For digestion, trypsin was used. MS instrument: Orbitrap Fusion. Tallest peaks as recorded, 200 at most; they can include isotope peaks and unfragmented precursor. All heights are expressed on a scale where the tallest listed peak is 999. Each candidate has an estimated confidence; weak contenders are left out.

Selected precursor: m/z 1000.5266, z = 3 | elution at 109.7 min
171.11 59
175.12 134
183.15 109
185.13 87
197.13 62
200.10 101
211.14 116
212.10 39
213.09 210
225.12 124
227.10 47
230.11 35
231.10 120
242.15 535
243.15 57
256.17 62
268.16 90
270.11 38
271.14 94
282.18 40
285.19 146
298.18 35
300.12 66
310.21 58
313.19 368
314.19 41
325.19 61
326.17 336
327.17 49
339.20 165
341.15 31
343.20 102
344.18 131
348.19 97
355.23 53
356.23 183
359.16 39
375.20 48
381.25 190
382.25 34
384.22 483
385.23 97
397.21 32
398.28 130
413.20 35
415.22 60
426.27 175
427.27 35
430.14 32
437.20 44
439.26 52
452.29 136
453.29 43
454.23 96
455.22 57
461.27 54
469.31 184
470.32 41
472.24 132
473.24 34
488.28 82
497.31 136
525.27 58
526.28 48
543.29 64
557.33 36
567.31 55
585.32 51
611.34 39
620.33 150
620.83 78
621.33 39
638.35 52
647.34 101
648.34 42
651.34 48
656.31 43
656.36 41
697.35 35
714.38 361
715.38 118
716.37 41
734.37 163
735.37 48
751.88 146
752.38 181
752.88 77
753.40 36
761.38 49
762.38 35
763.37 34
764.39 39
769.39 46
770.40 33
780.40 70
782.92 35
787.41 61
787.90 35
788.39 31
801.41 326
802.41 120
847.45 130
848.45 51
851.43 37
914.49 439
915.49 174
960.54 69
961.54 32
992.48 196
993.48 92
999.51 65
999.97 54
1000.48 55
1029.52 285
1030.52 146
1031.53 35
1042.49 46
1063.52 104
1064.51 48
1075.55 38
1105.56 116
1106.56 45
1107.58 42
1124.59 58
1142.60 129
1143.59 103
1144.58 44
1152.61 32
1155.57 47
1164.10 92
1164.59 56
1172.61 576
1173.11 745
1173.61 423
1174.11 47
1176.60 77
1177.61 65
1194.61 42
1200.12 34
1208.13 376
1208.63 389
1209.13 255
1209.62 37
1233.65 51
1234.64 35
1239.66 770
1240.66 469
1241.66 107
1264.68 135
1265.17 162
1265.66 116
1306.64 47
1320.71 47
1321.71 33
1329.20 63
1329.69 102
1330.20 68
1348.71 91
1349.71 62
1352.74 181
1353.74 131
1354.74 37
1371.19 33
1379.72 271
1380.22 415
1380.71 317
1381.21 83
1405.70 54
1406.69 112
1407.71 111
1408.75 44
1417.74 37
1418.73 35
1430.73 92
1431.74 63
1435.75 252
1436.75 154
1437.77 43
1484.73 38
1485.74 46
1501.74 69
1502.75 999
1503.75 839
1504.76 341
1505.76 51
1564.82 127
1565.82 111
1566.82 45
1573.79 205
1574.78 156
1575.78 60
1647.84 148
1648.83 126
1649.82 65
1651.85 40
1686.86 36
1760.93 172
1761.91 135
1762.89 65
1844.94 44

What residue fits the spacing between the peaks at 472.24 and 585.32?
Taking the difference yields 113.08, in agreement with leucine or isoleucine (L/I), residue mass 113.08.

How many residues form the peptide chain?
27 residues.

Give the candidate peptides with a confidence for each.
#1 LQTEIAPPRENVSPDLPLDLSPEIAER | 0.99

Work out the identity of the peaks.
mz,ion
1239.66,y11
1173.11,y21^2+ iso1
1172.61,y21^2+
242.15,b2
1240.66,y11 iso1
914.49,y8
1173.61,y21^2+ iso2
1380.22,y25^2+ iso1
1208.63,y22^2+ iso1
1208.13,y22^2+
714.38,y6
326.17,b3-NH3
801.41,y7
1380.71,y25^2+ iso2
1029.52,y9
1379.72,y25^2+
1209.13,y22^2+ iso2
1435.75,b13
213.09,int. PD
1352.74,y12
915.49,y8 iso1
1760.93,b16
1265.17,y23^2+ iso1
1436.75,b13 iso1
620.33,y11^2+
1647.84,b15
1030.52,y9 iso1
1264.68,y23^2+
175.12,y1
472.24,b4
1353.74,y12 iso1
344.18,int. TEI
1142.60,y10
1564.82,y14
1648.83,b15 iso1
225.12,b2-NH3
231.10,int. TE
802.41,y7 iso1
715.38,y6 iso1
211.14,int. LP
1265.66,y23^2+ iso2
1565.82,y14 iso1
183.15,int. LP-CO
1241.66,y11 iso2
343.20,b3
454.23,b4-H2O
1164.10,y21-NH3^2+
1348.71,b12
185.13,int. IA
1381.21,y25^2+ iso3
488.28,y4
620.83,y11^2+ iso1
300.12,int. SPD
1329.20,y24^2+
1349.71,b12 iso1
325.19,b3-H2O
415.22,int. TEIA
1124.59,y10-H2O
243.15,b2 iso1
455.22,b4-NH3
567.31,b5-H2O
439.26,int. DLPL
638.35,b6-H2O
585.32,b5
327.17,b3-NH3 iso1
651.34,int. PDLPLD
375.20,y3
227.10,int. PE
1174.11,y21^2+ iso3
1566.82,y14 iso2
656.36,b6
282.18,int. IAP
1651.85,y15
359.16,int. QTE
621.33,y11^2+ iso2
212.10,int. QT-H2O
1075.55,y19^2+
1354.74,y12 iso2
1417.74,b13-H2O
557.33,a5
298.18,int. LSP
413.20,int. SPDL
230.11,int. QT
697.35,y6-NH3
1031.53,y9 iso2
473.24,b4 iso1
341.15,int. QTE-H2O

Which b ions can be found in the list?
b2, b3, b4, b5, b6, b12, b13, b15 and b16.

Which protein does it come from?
Gamma-glutamyl kinase (SPO2035, Q5LRT9, Ruegeria pomeroyi), residues 155 to 181.

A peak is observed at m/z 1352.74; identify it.
Peak m/z 1352.74 -> y12: the last 12 residues (LPLDLSPEIAER), charge 1+.